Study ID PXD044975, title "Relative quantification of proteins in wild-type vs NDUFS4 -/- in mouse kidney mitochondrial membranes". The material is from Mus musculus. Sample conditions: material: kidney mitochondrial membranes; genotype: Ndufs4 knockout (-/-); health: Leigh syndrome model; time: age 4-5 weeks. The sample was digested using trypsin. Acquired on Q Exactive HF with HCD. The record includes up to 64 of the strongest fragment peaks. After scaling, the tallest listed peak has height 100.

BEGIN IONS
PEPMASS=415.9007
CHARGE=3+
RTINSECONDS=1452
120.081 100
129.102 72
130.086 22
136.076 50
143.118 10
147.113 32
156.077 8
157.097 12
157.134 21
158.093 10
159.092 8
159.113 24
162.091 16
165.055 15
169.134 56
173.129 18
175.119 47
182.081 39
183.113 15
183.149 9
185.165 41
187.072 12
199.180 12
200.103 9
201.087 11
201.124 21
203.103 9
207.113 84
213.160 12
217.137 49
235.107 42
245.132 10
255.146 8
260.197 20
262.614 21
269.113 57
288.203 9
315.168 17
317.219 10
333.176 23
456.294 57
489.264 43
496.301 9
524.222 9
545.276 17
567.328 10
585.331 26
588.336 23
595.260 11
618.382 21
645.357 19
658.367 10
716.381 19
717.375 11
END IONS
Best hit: GKEVMIVGVGEK, probability 0.90
Theoretical neutral mass: 1244.6799 Da
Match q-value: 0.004
Organism: Mus musculus
Peak annotations: y1 (147.113) | y3 (333.176) | y5 (489.264) | y5++ (245.132) | y6 (588.336) | b3 (315.168) | b5 (545.276) | b6 (658.367) | y1-H2O (129.102) | y1-NH3 (130.086)